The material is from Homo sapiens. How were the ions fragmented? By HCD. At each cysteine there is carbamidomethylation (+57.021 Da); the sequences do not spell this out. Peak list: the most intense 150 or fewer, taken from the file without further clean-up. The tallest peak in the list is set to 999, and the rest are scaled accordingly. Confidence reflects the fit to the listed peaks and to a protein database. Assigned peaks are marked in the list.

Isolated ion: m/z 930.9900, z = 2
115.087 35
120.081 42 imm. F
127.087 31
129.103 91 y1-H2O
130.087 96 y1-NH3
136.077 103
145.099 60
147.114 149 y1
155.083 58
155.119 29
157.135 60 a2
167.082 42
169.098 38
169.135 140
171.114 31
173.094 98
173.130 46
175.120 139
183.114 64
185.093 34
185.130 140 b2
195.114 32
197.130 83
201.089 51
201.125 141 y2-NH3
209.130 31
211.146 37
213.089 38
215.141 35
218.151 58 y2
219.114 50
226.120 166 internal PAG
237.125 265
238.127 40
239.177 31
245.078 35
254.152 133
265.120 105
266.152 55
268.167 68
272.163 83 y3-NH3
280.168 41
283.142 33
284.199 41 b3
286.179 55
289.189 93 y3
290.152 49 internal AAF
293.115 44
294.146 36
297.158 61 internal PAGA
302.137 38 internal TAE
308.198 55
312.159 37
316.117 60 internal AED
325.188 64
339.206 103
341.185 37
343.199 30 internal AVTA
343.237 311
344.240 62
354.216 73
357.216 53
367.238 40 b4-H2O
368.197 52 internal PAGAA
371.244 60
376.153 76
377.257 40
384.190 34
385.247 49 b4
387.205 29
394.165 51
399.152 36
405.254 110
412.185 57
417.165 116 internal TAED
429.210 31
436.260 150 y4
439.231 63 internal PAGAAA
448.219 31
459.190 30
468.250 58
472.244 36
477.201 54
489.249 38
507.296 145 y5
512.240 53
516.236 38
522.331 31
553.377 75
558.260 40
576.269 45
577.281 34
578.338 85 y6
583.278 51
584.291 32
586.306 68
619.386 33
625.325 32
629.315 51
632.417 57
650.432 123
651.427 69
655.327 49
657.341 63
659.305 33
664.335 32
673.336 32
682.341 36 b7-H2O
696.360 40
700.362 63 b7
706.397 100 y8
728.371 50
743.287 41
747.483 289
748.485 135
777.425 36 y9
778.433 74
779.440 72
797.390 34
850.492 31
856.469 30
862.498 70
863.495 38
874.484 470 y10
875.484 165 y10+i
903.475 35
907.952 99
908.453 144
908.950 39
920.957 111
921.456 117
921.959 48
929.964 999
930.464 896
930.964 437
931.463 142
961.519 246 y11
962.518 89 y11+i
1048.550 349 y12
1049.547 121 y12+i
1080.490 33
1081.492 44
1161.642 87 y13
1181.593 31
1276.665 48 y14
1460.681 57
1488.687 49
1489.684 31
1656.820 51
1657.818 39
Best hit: LAVTAEDLSSPAGAAAFAAK
Match probability: 99%
Competing matches: n/a
Mods: none; Theoretical neutral mass: 1859.9629 Da; Mass error: +1.4 ppm; Explained intensity: 30%; Backbone bonds with an ion: 16 of 19; Measured neutral mass: 1859.965 Da; Stretches of unproven order: L1-A2, A5-E6, G13-A14